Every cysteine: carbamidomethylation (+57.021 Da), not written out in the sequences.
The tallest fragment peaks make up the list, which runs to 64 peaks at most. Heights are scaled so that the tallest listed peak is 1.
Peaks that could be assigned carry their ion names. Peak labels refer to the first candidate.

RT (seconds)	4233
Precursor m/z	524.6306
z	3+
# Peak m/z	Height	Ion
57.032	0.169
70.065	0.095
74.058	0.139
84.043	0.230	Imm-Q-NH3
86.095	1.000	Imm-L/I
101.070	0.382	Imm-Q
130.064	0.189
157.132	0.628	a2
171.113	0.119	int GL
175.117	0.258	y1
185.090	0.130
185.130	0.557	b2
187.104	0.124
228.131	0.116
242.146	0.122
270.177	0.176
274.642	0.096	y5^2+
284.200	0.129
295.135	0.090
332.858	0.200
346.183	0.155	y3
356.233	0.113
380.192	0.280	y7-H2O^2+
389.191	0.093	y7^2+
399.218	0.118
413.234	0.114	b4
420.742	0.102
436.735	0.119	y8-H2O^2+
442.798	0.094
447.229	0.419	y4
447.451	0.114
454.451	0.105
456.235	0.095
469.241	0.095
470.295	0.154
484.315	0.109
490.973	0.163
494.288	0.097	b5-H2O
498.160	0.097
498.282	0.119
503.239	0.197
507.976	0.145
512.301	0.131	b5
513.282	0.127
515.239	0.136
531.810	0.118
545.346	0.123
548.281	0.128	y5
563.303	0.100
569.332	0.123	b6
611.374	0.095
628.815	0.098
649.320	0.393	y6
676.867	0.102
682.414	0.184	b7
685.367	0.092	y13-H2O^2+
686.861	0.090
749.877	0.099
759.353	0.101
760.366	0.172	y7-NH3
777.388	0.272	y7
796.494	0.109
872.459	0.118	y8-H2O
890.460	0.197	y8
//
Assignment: ALLDVGLIQTTTGNR
Confidence: very high
Theoretical neutral mass: 1570.8679 Da | Bond coverage: 11 of 14 | Observed mass: 1570.870 Da | Order not shown by the fragments: A1-L2, L3-D4, G13-N14

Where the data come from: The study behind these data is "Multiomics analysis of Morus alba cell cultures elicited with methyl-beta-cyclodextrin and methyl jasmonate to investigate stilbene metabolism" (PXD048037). The biological material was derived from Morus alba. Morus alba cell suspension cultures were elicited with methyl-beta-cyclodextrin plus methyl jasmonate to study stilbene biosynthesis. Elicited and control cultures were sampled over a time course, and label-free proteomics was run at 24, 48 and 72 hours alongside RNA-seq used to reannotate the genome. The proteins underwent trypsin digestion. Instrument: 6550 iFunnel Q-TOF LC/MS; fragmentation: CID.